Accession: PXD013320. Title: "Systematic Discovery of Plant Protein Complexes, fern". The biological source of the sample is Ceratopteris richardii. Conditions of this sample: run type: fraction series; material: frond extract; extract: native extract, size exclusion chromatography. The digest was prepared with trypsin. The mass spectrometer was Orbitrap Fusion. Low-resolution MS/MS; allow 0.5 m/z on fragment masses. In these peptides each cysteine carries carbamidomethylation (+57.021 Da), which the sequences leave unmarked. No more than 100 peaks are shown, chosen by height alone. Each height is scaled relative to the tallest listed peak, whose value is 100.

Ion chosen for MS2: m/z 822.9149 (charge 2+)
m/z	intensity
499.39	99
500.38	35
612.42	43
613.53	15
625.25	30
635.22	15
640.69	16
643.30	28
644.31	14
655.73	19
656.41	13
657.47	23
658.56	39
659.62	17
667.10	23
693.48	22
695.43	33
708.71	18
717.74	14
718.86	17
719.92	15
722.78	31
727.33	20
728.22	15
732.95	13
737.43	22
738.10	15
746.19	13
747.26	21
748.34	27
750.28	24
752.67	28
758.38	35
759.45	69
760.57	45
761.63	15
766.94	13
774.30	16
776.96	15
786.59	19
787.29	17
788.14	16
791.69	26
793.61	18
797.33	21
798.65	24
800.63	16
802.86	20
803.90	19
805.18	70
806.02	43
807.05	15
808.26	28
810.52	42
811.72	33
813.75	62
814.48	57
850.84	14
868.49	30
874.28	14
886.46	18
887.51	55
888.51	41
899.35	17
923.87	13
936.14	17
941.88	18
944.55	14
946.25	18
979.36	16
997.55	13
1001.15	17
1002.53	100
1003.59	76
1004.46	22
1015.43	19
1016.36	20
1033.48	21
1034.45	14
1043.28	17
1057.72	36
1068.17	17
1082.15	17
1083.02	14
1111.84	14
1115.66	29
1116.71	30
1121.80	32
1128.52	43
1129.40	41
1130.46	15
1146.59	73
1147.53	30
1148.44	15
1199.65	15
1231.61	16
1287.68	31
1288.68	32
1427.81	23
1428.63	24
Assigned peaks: 499.39: y5, 612.42: y6 +L, 759.45: y7 +F, 887.51: y9 +GA, 1002.53: y10 +D, 1115.66: y11 +I, 1287.68: y13 +GD, 643.30: b7, 758.38: b8 +D, 1033.48: b11 +GAF, 1146.59: b12 +L, 625.25: b7-H2O, 797.33: b9-H2O, 1015.43: b11-H2O, 1016.36: b11-NH3, 1128.52: b12-H2O, 813.75: p-H2O^2, 500.38: y5 M+1, 613.53: y6 M+1, 644.31: b7 M+1, 1003.59: y10 M+1, 1034.45: b11 M+1, 1147.53: b12 M+1
Best hit: GDGQGDIDGAFLPAIAK
Probability correct: 99%
Close rivals: none
Mods: none | Elemental formula: C72H113N19O25 | Theoretical neutral mass: 1643.8155 Da | Explained intensity: 36% | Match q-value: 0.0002 | Protein match: Probable alanine--tRNA ligase, chloroplastic (KP509_20G012400, A0A8T2SG54) | Position in protein: 428-444 | Organism: Ceratopteris richardii | Order not shown by the fragments: G1-Q4, G5-D6, G9-A10, P13-K17